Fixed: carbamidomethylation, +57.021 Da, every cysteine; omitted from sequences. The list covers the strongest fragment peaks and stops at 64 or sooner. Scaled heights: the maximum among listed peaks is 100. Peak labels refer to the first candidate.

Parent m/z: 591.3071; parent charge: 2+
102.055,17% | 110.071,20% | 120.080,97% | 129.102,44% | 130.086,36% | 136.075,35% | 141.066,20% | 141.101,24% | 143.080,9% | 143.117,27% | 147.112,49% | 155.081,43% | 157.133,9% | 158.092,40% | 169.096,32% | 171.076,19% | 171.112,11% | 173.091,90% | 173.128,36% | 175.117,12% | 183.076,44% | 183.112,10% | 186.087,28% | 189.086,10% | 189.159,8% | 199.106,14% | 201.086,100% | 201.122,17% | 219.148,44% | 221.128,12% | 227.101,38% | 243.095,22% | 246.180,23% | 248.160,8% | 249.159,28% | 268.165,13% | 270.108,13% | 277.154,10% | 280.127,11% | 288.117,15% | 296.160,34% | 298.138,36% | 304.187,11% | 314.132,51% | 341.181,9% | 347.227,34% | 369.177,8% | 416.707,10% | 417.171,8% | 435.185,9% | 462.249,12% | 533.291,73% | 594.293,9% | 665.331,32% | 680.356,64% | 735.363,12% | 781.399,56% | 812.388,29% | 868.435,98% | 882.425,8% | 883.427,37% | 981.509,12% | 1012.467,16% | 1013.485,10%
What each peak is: a1+ at 102.055; imm F at 120.080; y1-H2O+ at 129.102; y1-NH3+ at 130.086; y1+ at 147.112; int ST-H2O at 171.076; a2+ at 173.091; int LS-CO at 173.128; b2-H2O+ at 183.076; int LS-H2O at 183.112; int ST at 189.086; b2+ at 201.086; int LS at 201.122; y2+ at 246.180; int GET-H2O at 270.108; int GET at 288.117; b3-H2O+ at 296.160; y3+ at 347.227; int TFGE at 435.185; y5+ at 533.291; y6+ at 680.356; y7+ at 781.399; y8+ at 868.435; y9+ at 981.509
Suggested sequence: EALSTFGETVK - 0.99
Calculated mass: 1180.5976 Da
Error: +1.8 ppm

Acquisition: Proteolytic enzyme: trypsin. Tandem mass spectra were obtained on Q Exactive. Charge deconvolution was applied to those fragments whose charge was readable.